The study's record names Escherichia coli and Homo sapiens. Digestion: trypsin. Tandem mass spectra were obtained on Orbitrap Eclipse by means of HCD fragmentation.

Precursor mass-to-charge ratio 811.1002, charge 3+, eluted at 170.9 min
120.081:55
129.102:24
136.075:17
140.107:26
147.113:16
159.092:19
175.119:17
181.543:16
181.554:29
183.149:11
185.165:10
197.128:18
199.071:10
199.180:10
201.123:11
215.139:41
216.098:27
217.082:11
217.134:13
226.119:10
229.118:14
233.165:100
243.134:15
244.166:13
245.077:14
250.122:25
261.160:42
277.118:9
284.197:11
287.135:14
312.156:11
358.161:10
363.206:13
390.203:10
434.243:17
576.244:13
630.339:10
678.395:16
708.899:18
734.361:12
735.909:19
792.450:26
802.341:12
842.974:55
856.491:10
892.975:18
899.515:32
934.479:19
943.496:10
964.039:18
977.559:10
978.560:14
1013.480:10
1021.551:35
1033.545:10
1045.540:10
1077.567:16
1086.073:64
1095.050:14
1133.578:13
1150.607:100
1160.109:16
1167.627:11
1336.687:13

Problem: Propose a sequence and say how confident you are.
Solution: LFEDELTLDNLTRPQLVALCK
Chance of being right: 99%

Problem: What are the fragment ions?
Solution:
y1 +K 147.113
y2 +C 250.122
y3 +L 363.206
y4 +A 434.243
y12(2+) 678.395
y13(2+) +D 735.909
y14(2+) +L 792.450
y15(2+) +T 842.974
y16(2+) +L 899.515
y17(2+) +E 964.039
y18(2+) +D 1021.551
y19(2+) +E 1086.073
b2 +LF 261.160
b3 +E 390.203
y1-H2O 129.102
y19-NH3(2+) 1077.567
y20-H2O(2+) 1150.607
a2 233.165
internal-LT-H2O 197.128
internal-LD-CO 201.123
internal-LT 215.139
internal-ED-CO 217.082
internal-PQ 226.119
internal-LD 229.118
internal-EL 243.134
internal-ED 245.077
internal-FE 277.118
internal-LVA 284.197
internal-DEL 358.161
immonium F 120.081

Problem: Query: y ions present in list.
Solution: y1, y2, y3, y4, y12, y13, y14, y15, y16, y17, y18 and y19.

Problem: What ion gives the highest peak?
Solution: What appears at m/z 233.165 is a2, namely the first 2 residues (LF), charge 1+, minus CO.

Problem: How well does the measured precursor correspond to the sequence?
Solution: Calc. m/z 811.1016, error -1.7 ppm.